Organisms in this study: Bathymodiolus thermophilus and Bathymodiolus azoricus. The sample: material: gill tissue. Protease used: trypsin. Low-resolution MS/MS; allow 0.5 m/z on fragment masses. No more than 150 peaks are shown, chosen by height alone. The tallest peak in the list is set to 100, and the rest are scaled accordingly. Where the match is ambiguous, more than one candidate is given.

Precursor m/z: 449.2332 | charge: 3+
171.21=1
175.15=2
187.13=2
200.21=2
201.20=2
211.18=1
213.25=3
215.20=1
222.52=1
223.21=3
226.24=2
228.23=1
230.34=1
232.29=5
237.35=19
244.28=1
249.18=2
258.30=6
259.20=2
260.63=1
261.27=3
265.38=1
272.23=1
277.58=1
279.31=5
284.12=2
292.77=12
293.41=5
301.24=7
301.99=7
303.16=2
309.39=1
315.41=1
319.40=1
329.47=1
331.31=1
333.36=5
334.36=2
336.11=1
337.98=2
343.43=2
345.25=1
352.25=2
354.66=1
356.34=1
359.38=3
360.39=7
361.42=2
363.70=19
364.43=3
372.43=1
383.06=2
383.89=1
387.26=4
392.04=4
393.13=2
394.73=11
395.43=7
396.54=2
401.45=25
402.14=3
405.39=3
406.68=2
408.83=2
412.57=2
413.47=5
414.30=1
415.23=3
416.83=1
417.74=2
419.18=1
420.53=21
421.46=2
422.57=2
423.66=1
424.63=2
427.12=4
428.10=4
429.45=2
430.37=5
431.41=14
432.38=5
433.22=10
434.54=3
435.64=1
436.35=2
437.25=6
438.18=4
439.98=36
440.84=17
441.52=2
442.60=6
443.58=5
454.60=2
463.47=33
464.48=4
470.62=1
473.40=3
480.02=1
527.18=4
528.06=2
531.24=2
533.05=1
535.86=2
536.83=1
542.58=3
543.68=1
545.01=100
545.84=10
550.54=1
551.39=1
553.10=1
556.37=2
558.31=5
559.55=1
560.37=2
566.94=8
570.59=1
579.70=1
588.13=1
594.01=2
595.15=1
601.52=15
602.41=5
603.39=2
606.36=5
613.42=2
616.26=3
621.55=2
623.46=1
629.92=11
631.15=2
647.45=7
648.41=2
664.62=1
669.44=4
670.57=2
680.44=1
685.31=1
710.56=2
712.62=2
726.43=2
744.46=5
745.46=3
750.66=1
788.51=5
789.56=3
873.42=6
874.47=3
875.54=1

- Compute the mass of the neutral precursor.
  A neutral mass of 1344.678 Da follows from (m/z − 1.00728) × 3.

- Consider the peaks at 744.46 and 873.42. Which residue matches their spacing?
  The distance between the peaks is 128.96, which fits the residue mass of glutamate (E), 129.04.

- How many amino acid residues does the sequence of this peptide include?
  12 residues.

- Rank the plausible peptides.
  SGIYHADELKGR (99%)

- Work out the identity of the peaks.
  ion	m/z
y1+	175.15
y2+	232.29
y4++	237.35
b3+	258.30
y3+	360.39
y3+ iso1	361.42
y9+++ or b7-H2O++	363.70
y7++	394.73
y10+++	401.45
y11+++	420.53
y8++	463.47
y4+	473.40
y9++	545.01
y10++	601.52
y11++	629.92
b7+	744.46
y7+	788.51
y7+ iso1	789.56
b8+	873.42
b8+ iso1	874.47

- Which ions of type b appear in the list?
  b3, b7 and b8.

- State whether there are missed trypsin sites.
  1 missed, following K10.